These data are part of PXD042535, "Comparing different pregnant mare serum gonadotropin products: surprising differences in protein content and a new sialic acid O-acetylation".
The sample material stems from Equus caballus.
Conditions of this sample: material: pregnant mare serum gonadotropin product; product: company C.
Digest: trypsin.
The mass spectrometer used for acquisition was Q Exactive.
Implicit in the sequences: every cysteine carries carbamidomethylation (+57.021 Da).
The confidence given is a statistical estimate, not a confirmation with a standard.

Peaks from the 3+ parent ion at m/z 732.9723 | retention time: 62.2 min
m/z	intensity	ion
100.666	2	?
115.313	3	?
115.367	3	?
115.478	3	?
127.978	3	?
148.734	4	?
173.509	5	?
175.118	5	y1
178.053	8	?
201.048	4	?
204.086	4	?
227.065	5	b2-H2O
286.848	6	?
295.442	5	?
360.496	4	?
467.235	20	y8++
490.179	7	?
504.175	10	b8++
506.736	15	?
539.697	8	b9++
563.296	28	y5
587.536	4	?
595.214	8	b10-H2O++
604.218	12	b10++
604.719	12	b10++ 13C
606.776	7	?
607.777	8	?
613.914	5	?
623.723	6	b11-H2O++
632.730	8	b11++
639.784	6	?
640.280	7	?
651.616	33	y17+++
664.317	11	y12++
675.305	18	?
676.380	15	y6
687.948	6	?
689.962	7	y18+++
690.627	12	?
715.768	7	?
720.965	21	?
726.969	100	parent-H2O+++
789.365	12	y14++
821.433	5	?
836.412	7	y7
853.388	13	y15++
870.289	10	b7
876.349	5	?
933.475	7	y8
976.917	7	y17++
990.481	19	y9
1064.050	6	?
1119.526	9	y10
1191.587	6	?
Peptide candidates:
* EDSCQLDHAEGPCLGMISR with a sodium ion in place of a proton (+21.982 Da) (unlocalised)	good
From protein: Protein AMBP (AMBP, A0A5F5PEG5)
Neutral mass: 2195.895 Da